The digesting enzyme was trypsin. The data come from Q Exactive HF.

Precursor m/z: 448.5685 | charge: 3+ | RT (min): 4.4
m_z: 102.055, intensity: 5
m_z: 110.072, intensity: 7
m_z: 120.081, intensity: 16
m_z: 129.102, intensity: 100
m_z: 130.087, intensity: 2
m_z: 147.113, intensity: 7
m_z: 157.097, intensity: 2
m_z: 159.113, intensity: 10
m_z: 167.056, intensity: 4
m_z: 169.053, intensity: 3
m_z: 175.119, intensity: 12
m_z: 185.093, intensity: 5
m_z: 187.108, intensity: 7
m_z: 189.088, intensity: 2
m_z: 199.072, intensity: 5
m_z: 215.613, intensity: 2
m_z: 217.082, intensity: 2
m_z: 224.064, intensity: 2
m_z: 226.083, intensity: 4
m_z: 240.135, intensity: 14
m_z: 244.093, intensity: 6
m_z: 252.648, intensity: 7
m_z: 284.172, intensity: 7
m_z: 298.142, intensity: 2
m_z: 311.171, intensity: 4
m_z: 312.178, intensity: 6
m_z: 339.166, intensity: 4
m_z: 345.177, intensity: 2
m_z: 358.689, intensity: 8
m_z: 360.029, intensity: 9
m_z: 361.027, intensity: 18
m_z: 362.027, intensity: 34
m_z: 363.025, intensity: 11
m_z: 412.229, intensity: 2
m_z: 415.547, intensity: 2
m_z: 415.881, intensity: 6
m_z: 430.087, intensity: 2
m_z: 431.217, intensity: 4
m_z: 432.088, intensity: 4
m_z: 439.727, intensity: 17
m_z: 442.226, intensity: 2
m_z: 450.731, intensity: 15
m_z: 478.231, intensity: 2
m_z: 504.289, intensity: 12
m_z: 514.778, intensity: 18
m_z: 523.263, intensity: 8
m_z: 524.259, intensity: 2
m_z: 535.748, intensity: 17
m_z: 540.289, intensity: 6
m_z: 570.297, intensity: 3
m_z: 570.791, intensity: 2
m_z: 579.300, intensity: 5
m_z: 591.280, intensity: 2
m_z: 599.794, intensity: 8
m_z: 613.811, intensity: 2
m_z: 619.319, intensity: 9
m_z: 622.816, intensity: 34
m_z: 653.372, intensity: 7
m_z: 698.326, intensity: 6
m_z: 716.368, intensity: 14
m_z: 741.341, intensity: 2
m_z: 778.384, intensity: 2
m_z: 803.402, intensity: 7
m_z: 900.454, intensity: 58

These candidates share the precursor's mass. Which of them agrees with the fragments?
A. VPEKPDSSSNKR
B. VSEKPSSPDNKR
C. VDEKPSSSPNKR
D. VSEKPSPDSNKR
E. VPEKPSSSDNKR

Candidate D. Matched b and y ion counts: 4 for A, 10 for B, 2 for C, 13 for D and 3 for E.

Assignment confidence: 0.99
Assignments: 900.454 y_8, 622.816 y_11++, 514.778 y_9++, 450.731 y_8++, 716.368 y_6, 175.119 y_1, 504.289 y_4, 159.113 a_2, 619.319 y_5, 358.689 y_6++, 803.402 y_7, 252.648 y_4++, 187.108 b_2, 102.055 immonium E, 579.300 y_10++, 570.297 y_10-H2O++, 345.177 internal-SEK, 613.811 y_11-H2O++, 298.142 b_3-H2O, 570.791 y_10-NH3++, 415.547 y_11+++